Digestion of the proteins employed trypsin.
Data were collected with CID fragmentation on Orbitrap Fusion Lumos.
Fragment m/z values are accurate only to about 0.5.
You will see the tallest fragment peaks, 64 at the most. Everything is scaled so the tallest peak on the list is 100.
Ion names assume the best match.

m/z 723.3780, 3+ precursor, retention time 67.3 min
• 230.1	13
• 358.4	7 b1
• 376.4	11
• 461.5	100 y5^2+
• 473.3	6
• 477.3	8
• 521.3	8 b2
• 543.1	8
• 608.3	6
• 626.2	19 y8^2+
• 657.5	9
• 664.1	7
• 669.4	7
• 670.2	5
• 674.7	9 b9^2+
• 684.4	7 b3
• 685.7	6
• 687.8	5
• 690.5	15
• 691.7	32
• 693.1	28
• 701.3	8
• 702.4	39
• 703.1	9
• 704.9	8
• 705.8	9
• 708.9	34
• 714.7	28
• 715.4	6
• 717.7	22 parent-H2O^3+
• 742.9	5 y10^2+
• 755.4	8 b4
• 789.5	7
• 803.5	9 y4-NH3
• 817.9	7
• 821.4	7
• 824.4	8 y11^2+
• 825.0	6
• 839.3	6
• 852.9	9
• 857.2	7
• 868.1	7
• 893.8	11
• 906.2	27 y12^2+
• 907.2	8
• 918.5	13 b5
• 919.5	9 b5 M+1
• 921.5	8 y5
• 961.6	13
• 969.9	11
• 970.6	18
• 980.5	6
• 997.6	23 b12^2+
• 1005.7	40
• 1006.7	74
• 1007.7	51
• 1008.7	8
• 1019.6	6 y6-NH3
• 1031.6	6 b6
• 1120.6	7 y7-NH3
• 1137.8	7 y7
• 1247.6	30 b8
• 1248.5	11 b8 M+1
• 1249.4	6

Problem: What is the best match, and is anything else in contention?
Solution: [TMT6plex]-QYYAYLTDTQC[Carbamidomethyl]K[TMT6plex]R - 0.99

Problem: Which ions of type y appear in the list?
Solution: y5, y7, y8, y10, y11 and y12.

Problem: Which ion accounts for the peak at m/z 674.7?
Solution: m/z 674.7 is assigned as b9^2+, that is, the first 9 residues (QYYAYLTDT), charge 2+.

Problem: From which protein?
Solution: Phosphatidylserine synthase 1 (PTDSS1, P48651), residues 337 to 349.

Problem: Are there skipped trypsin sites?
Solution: Missed cleavages: 1; C-terminal to K12.